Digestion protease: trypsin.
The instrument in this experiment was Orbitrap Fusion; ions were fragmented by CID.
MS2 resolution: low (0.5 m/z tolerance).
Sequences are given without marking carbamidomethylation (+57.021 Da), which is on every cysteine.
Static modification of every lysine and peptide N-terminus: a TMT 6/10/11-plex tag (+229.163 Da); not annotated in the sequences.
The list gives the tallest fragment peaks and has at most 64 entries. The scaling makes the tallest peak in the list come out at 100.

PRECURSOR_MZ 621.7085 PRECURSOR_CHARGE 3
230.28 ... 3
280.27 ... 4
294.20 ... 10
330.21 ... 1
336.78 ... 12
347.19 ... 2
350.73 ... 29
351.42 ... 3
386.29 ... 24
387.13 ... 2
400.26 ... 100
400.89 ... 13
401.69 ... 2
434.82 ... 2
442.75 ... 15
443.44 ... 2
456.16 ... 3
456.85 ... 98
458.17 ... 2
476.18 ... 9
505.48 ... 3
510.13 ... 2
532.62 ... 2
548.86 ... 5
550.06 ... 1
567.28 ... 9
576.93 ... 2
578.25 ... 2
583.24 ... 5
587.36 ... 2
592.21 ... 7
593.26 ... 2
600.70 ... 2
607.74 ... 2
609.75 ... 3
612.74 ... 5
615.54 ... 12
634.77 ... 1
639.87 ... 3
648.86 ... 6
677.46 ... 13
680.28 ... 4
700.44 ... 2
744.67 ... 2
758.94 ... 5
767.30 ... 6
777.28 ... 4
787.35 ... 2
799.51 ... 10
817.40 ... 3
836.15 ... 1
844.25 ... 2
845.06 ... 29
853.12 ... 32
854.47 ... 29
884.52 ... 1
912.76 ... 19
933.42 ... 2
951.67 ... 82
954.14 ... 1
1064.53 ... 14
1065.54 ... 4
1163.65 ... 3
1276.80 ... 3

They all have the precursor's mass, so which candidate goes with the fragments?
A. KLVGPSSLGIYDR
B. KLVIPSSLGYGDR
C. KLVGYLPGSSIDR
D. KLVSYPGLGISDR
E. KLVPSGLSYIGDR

The answer is B. Matching b and y ions: 14 for A, 28 for B, 18 for C, 14 for D and 16 for E.

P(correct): 99%
Marked peaks: {"y4": 510.13, "y5": 567.28, "y6": 680.28, "y7": 767.30, "y8": 854.47, "y9": 951.67, "y9^2": 476.18, "y10": 1064.53, "y11": 1163.65, "y12": 1276.80, "b1^2": 294.20, "b2": 700.44, "b2^2": 350.73, "b3": 799.51, "b3^2": 400.26, "b4": 912.76, "b4^2": 456.85, "b5^2": 505.48, "b6^2": 548.86, "b8^2": 648.86, "b9^2": 677.46, "b10^2": 758.94, "b12^2": 845.06, "y9-18": 933.42, "y10 iso1": 1065.54}